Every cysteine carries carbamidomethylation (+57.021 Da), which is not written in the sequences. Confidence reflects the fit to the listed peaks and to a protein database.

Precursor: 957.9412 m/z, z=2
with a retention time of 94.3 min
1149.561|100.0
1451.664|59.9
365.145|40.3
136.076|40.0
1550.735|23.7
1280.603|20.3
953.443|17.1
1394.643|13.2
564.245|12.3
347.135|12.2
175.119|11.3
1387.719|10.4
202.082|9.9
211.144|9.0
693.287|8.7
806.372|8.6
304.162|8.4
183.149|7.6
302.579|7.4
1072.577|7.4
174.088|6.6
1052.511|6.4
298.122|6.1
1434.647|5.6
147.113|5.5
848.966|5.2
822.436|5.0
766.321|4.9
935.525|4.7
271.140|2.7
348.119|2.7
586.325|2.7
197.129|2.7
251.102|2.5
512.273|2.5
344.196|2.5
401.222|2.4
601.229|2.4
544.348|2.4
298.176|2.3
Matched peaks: 136.076 (imm. Y), 174.088 (a2), 175.119 (y1), 197.129 (int. PV), 202.082 (b2), 251.102 (int. SY), 271.140 (int. VGN), 304.162 (y2), 344.196 (int. PVF), 347.135 (b3-H2O), 348.119 (b3-NH3), 365.145 (b3), 564.245 (y4), 586.325 (int. PVFIE), 693.287 (y5), 766.321 (b7), 806.372 (y6), 953.443 (y7), 1052.511 (y8), 1149.561 (y9), 1280.603 (y10), 1394.643 (y11), 1434.647 (y12-NH3), 1451.664 (y12), 1550.735 (y13)
ID: NSYVGNMPVFIEMEER [99%]
PTMs: none | Molecular formula: C83H127N21O27S2 | Calculated mass: 1913.8652 Da | Mass error: +1.4 ppm | Cleavages seen: 13 of 15 | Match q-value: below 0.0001 | Protein's organism: Cajanus cajan | Measured neutral mass: 1913.868 Da
Apparently also in the isolation window: MSPLVSDLHLYDIANVK/2 at m/z 958.00, with 147.113 (y1), 544.348 (y5), 822.436 (y7), 935.525 (y8), 1072.577 (y9), 1387.719 (y12)

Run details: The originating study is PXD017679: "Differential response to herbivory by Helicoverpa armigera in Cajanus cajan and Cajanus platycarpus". Sample: Cajanus cajan. Sample details: material: leaf. Proteolysis: trypsin. Instrument: Q Exactive HF.